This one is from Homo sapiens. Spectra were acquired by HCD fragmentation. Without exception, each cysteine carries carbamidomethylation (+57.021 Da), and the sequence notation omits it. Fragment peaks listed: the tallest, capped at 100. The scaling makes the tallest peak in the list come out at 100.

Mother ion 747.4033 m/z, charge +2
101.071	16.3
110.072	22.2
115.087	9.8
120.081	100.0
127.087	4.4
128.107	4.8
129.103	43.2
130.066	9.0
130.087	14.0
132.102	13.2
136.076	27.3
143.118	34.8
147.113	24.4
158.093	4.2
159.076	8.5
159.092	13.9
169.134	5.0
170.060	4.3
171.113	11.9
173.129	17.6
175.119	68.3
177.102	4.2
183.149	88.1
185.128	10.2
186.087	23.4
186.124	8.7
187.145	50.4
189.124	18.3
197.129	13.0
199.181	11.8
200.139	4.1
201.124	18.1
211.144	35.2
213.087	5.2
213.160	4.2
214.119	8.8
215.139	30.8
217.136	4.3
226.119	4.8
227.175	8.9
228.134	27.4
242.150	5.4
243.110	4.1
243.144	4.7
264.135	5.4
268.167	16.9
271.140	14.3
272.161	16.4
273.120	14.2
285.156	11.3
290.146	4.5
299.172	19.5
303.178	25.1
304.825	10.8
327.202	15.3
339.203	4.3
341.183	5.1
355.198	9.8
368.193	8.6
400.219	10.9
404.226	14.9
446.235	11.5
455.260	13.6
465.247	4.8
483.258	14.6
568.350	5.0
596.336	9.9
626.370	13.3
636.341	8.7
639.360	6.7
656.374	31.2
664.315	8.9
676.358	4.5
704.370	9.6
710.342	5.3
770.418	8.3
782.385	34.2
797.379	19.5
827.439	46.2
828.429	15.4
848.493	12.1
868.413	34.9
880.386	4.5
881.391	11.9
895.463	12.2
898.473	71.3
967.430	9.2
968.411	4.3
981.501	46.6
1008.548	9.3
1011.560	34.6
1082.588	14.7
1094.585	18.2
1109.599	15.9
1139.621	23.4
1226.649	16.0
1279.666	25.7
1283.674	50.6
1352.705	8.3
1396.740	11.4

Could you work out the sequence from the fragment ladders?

The precursor sits at m/z 747.4033 with charge 2+, so the neutral mass is 1492.792 Da.

y ladder from the C-terminus, baseline water + proton = 19.018:
y1 175.119: +156.101 = R
y2 290.146: +115.027 = D
y ion 446.235: +156.089 = a mass that would fit R, or G + V
y ion 656.374: +210.139 = a mass that would fit L/I + P
y ion 770.418: +114.044 = N
y ion 827.439: +57.021 = G
y ion 898.473: +71.034 = A
y ion 1011.560: +113.087 = L/I
y ion 1082.588: +71.028 = A
y ion 1139.621: +57.033 = G
y ion 1226.649: +87.028 = S
y ion 1283.674: +57.025 = G
Step from the final y ion to the whole peptide (MH+): 210.13 = a mass that would fit L/I + P

b series (read from the N-terminus; start 1.007, a proton):
b2 211.144: +210.137 = a mass that would fit L/I + P
b3 268.167: +57.023 = G
b4 355.198: +87.031 = S
b ion 483.258: +128.060 = a mass that would fit Q, or A + G
b ion 596.336: +113.078 = L/I

The steps fix [210.137 Da]GSGALAGN[210.139 Da][156.089 Da]DR, where a mass stands for residues that they leave open. Read L as L or I.

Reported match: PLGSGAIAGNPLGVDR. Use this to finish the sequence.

210.137 = PL (calculated 210.137)
210.139 = PL (calculated 210.137)
156.089 = GV (calculated 156.090)
The whole peptide comes to 1492.800 Da, against 1492.792 measured.

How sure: very likely, 90%
Explained peaks:
175.119 → y1
290.146 → y2
446.235 → y4
656.374 → y6
770.418 → y7
827.439 → y8
898.473 → y9
1011.560 → y10
1082.588 → y11
1139.621 → y12
1226.649 → y13
1283.674 → y14
211.144 → b2
268.167 → b3
355.198 → b4
483.258 → b6
596.336 → b7
158.093 → y1-NH3
273.120 → y2-NH3
465.247 → b6-H2O
183.149 → a2
327.202 → a4
455.260 → a6
568.350 → a7
242.150 → int. GAI
243.110 → int. AGN